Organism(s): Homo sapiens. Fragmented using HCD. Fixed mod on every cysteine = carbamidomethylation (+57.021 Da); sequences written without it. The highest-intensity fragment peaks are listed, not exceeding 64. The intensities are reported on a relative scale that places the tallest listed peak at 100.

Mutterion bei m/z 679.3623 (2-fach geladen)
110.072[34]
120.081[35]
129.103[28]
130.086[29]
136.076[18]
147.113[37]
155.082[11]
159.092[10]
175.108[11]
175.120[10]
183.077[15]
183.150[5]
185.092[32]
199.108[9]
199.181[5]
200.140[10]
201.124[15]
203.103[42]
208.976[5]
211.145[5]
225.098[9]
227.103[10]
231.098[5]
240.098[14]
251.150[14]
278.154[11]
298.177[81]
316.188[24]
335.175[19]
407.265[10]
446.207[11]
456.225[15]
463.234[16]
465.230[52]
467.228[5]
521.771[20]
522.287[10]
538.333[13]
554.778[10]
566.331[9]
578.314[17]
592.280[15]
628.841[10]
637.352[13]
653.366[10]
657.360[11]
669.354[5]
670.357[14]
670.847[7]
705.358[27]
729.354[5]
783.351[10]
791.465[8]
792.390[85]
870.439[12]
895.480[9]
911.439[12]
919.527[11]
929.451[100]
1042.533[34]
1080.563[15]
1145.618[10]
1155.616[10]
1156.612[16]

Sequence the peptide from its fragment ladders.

Given a precursor m/z of 679.3623 and a charge of 2+, the neutral mass equals 1356.710 Da.

y ladder, starting at 19.018 for water plus a proton, read from the C-terminus:
y1 147.113: +128.095 = K
y2 278.154: +131.041 = M
y3 335.175: +57.021 = G
y4 463.234: +128.059 = Q
y5 592.280: +129.046 = E
y6 705.358: +113.078 = L/I
y7 792.390: +87.032 = S
y8 929.451: +137.061 = H
y9 1042.533: +113.082 = L/I
y10 1155.616: +113.083 = L/I
Spacing between the final y ion and MH+: 202.10 = a gap consistent with T + T

b series, read from the N-terminus, beginning at a proton (1.007):
b2 203.103: +202.096 = a gap that could be A + M, or T + T
b3 316.188: +113.085 = L/I
b5 566.331: +250.143 = a gap that could be H + L/I
b6 653.366: +87.035 = S
b8 895.480: +242.114 = a gap that could be E + L/I, or N + Q
b10 1080.563: +185.083 = a gap that could be A + N, or G + Q
The last b ion falls 259.14 short of MH+ minus water, which corresponds to a gap that could be K + M

Sequence with mass gaps: [gap 202.096]LLHSLEQGMK. Leu and Ile weigh the same, so both are written L.

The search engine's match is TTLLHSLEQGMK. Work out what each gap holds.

TT accounts for the 202.096 gap (calc. 202.095).
Peptide mass: 1356.707 Da (calculated).

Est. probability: 99%
What each peak is: imm H at 110.072, y1-H2O at 129.103, y1-NH3 at 130.086, y1 at 147.113, a2 at 175.108, b2-H2O at 185.092, int(SL) at 201.124, b2 at 203.103, int(HS) at 225.098, int(LH) at 251.150, y2 at 278.154, b3-H2O at 298.177, b3 at 316.188, y3 at 335.175, y4-NH3 at 446.207, y8-H2O^2+ at 456.225, y4 at 463.234, y8^2+ at 465.230, int(HSLE) at 467.228, y9^2+ at 521.771, a5 at 538.333, b5 at 566.331, y10^2+ at 578.314, y5 at 592.280, y11^2+ at 628.841, b6 at 653.366, p-H2O^2+ at 670.357, p-NH3^2+ at 670.847, y6 at 705.358, y7 at 792.390, b8 at 895.480, y8-H2O at 911.439, y8 at 929.451, y9 at 1042.533, b10 at 1080.563, y10 at 1155.616